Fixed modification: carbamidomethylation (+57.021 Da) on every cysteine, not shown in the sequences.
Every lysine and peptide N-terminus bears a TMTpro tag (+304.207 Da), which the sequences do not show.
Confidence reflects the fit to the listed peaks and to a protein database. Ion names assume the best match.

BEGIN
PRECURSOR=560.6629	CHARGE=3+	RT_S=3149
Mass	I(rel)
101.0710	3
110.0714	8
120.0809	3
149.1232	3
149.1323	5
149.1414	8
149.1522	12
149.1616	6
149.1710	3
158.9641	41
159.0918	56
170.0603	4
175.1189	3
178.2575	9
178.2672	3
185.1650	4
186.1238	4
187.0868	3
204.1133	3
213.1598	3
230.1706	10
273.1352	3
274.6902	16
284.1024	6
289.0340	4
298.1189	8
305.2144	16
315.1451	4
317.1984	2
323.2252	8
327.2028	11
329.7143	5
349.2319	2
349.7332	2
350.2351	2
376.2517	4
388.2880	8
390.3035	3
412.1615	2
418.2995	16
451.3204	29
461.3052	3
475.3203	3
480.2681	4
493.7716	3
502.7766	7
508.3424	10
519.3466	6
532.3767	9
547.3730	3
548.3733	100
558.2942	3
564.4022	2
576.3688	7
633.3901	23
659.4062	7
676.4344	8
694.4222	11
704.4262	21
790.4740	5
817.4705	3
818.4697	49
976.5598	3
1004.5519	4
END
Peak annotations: y1 = 451.3204; y2 = 548.3733; y2++ = 274.6902; y3 = 676.4344; y5 = 976.5598; b1 = 418.2995; b2 = 519.3466; b3 = 576.3688; b4 = 633.3901; b5 = 704.4262; b6 = 818.4697; b7 = 1004.5519; y3-NH3 = 659.4062; y5-NH3++ = 480.2681; a1 = 390.3035; a6 = 790.4740; int WQ = 315.1451; Imm-Q = 101.0710; Imm-W = 159.0918; cleaved tag = 305.2144
Proposed peptide: LTGGANWQPK
P(correct): 0.99
PTMs: only the fixed ones; Chemical formula: C64[13C]14H124N16[15N]4O20; Calculated monoisotopic mass: 1678.9652 Da; Intensity explained: 59%; Bond coverage: 9 of 9; Species: Mus musculus; Observed mass: 1678.967 Da; Order not fixed by the main ion series: none

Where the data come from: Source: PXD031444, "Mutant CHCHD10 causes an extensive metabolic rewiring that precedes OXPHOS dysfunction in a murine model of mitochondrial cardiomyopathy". The material is from Mus musculus. Conditions of this sample: material: heart. The enzyme used for digestion was trypsin. How were the spectra acquired? On Orbitrap Fusion Lumos, using HCD.